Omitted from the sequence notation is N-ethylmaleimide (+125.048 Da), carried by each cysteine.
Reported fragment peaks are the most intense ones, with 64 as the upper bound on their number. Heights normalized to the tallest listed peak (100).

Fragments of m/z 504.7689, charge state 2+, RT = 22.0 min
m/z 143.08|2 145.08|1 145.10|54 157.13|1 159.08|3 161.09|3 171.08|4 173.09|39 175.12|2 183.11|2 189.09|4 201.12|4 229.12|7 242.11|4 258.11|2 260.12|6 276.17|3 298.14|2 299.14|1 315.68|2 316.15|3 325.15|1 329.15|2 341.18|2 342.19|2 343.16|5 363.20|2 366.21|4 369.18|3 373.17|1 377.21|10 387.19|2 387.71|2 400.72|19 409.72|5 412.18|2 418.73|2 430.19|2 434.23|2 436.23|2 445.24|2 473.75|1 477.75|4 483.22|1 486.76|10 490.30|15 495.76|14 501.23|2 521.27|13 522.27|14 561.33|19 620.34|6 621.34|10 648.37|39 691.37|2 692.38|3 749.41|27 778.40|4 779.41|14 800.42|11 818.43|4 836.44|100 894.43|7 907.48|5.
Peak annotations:
175.12  y1 +R
276.17  y2 +T
377.21  y3 +T
490.30  y4 +L
561.33  y5 +A
648.37  y6 +S
749.41  y7 +T
836.44  y8 +S
418.73  y8^2
907.48  y9 +A
173.09  b2 +TA
260.12  b3 +S
315.68  y6-H2O^2
366.21  y7-H2O^2
818.43  y8-H2O
409.72  y8-H2O^2
445.24  y9-H2O^2
242.11  b3-H2O
343.16  b4-H2O
430.19  b5-H2O
501.23  b6-H2O
145.10  a2
495.76  p-H2O^2
159.08  int. AS
161.09  int. ST-CO
171.08  int. ST-H2O
189.09  int. ST
Match: TASTSALTTR
Probability correct: 99%
Not ruled out: none
Chemical formula: C40H73N13O17
Theoretical neutral mass: 1007.5247 Da
Backbone bonds with an ion: 9 of 9
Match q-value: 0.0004
Residues whose order the peaks leave open: none
Probable co-eluting peptide: LDSAVSASTR (2+, m/z 503.76): b2 229.12, b3 316.15, y3 363.20, b4 387.19, y4 434.23, y5 521.27, y6 620.34, y7 691.37, y8 778.40

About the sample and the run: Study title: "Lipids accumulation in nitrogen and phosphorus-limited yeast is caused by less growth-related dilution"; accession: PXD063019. The study covers Yarrowia lipolytica and Rhodotorula toruloides. Recorded for this sample: strain: IFO0880; material: cells; method: label-free data-dependent acquisition, Orbitrap Fusion Lumos. Proteolysis: trypsin. Peptide fragmentation: HCD.